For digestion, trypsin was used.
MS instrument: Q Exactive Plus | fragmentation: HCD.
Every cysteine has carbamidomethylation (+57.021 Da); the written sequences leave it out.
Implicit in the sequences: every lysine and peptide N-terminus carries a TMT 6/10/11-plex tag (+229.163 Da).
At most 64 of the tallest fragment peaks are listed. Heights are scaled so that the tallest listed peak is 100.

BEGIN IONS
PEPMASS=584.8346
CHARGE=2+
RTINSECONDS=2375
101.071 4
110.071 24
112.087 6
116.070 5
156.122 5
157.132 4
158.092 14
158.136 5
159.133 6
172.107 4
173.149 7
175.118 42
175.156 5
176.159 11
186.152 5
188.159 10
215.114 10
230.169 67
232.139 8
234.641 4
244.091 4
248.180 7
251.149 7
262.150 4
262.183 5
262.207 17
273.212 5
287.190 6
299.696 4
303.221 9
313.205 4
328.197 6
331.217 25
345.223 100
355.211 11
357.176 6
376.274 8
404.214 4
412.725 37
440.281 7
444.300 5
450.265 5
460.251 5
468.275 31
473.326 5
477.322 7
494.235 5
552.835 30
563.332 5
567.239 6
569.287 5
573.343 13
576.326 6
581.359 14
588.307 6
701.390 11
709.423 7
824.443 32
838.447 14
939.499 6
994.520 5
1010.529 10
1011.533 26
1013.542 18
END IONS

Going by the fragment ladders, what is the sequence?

The 2+ precursor at m/z 584.8346 corresponds to a neutral mass of 1167.655 Da.

y ions, from the C-terminus, starting at water plus a proton (19.018):
y1 175.118: +156.100 = R
y2 232.139: +57.021 = G
y3 345.223: +113.084 = L/I
y4 460.251: +115.028 = D
y5 588.307: +128.056 = Q
y6 701.390: +113.083 = L/I
y7 838.447: +137.057 = H
Subtract the last y ion from the whole peptide (MH+): 330.21 = T with the terminal +229.16

b series, N-terminal residue first, counted from a proton (1.007):
b1 331.217: +330.210 = T with the terminal +229.16
b2 468.275: +137.058 = H
b3 581.359: +113.084 = L/I
b4 709.423: +128.064 = Q
b5 824.443: +115.020 = D
Last b ion to whole peptide (MH+, less water): 326.21 = a gap that this step does not resolve

The matched peptide is THLQDLGR, calculated mass 1167.656 Da. Caveat: nothing in these steps tells L from I.

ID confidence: secure
Fragment annotation:
101.071	imm. Q
110.071	imm. H
112.087	imm. R-NH3
158.092	y1-NH3
175.118	y1
215.114	y2-NH3
230.169	tag ion
232.139	y2
244.091	internal QD
251.149	internal HL
303.221	a1
328.197	y3-NH3
331.217	b1
345.223	y3
355.211	b4++
357.176	internal LQD
404.214	b5-NH3++
412.725	b5++
440.281	a2
450.265	b2-H2O
460.251	y4
468.275	b2
494.235	internal HLQD
576.326	precursor-NH3++
581.359	b3
588.307	y5
701.390	y6
709.423	b4
824.443	b5
838.447	y7